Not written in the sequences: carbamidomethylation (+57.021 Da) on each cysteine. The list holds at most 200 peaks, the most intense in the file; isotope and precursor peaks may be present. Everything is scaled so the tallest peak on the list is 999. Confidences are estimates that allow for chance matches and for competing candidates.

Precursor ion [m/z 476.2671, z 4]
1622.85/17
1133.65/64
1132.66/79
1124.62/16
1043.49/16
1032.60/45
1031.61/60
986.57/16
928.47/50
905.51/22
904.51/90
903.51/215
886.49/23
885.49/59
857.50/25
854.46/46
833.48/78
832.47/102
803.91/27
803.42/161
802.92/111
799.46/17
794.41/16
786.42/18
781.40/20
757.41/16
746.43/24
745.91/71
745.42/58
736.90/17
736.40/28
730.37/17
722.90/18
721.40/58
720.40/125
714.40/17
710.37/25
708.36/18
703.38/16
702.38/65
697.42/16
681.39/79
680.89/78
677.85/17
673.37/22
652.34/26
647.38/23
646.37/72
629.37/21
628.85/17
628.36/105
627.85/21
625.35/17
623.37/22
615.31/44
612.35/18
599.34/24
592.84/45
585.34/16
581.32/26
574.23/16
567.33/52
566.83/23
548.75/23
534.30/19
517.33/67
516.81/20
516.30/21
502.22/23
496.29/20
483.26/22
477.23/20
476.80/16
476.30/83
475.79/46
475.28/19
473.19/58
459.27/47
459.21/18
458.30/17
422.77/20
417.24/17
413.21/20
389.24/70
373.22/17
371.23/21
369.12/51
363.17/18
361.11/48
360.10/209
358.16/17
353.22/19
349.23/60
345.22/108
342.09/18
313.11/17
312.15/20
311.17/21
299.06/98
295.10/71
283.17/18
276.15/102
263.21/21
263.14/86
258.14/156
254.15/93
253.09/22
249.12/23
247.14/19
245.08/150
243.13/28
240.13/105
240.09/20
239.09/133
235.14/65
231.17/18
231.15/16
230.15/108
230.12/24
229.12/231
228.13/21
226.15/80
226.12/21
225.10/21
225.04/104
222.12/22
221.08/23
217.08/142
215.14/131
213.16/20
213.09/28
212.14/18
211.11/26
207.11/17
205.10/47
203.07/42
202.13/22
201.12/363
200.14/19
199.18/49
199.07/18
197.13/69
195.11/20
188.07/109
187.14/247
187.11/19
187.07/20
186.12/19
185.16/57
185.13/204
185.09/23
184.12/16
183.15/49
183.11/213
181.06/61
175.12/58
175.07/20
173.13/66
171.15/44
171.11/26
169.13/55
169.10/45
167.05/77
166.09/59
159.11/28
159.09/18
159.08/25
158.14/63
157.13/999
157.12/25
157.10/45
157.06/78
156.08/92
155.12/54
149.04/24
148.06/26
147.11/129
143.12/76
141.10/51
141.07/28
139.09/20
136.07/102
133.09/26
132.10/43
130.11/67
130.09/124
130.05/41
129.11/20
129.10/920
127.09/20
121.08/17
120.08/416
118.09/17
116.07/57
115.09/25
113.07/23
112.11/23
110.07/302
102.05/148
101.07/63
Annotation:
ion	m/z
y_1	147.11
y_2	276.15
y_3	389.24
y_4	517.33
y_5	646.37
y_6++	373.22
y_7	832.47
y_8	903.51
y_9	1031.61
y_9++	516.30
y_10	1132.66
y_10++	566.83
y_11++	623.37
y_12++	680.89
y_13++	745.42
y_14++	802.92
b_2	185.13
b_14++	757.41
y_1-H2O	129.10
y_1-NH3	130.09
y_2-H2O	258.14
y_3-H2O	371.23
y_5-H2O	628.36
y_8-H2O	885.49
y_13-H2O++	736.40
y_14-NH3++	794.41
a_2	157.13
DED-H2O internal	342.09
LDE internal	358.16
DED internal	360.10
EDIT internal	459.21
LDED internal	473.19
E immonium	102.05
a_2 isotope	158.14
DED internal isotope	361.11
y_9++ isotope	516.81
y_5-H2O isotope	629.37
y_5 isotope	647.38
y_12++ isotope	681.39
y_13-H2O++ isotope	736.90
y_14++ isotope	803.42
y_14++ 2nd isotope	803.91
y_7 isotope	833.48
y_8-H2O isotope	886.49
y_8 isotope	904.51
y_8 2nd isotope	905.51
Candidate: AILDEDITKASVEKIEK (prob. 99%)
Modified residues: none; Molecular formula: C83H144N20O30; Calculated monoisotopic mass: 1901.0357 Da; Share of listed intensity explained: 39%; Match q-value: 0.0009; Order not fixed by the main ion series: A1-I2

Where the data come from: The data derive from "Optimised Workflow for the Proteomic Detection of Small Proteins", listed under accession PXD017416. Species of origin: Bacillus subtilis subsp. subtilis str. 168. Experimental condition: strain: 168 trp+; material: cells (intracellular proteins); extract: Lys-C digest; method: Q Exactive, HCD. Fragmentation method: HCD.